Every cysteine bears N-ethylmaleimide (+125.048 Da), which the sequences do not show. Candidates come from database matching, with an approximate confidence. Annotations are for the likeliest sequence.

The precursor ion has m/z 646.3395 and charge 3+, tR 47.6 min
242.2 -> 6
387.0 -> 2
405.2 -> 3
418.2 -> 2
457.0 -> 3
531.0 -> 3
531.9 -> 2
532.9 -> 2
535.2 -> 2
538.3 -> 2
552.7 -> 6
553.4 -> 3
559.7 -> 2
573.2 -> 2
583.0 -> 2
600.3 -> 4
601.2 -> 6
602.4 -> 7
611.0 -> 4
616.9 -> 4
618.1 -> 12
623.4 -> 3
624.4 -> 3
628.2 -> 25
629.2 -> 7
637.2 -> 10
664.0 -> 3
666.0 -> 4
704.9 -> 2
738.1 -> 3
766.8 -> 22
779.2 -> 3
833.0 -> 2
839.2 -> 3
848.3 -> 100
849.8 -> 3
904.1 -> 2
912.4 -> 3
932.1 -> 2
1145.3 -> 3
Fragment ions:
  535.2 y5
  552.7 y10 2+
  616.9 y11 2+
  766.8 y15 2+
  848.3 y16 2+
  242.2 b2
  405.2 b3
  637.2 b12 2+
  628.2 b12-H2O 2+
Proposed sequence: IQYGGSVKPETIEGLM(ox)AK
Conf.: 0.99
Molecular formula: C85H141N21O28S; Precursor error: -0.5 ppm; Matched intensity: 63%; Cleavages seen: 6 of 17

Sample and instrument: Proteolytic enzyme: trypsin. Setup: Orbitrap Fusion Lumos, CID. Fragments were measured at unit resolution, so match them within 0.5 m/z.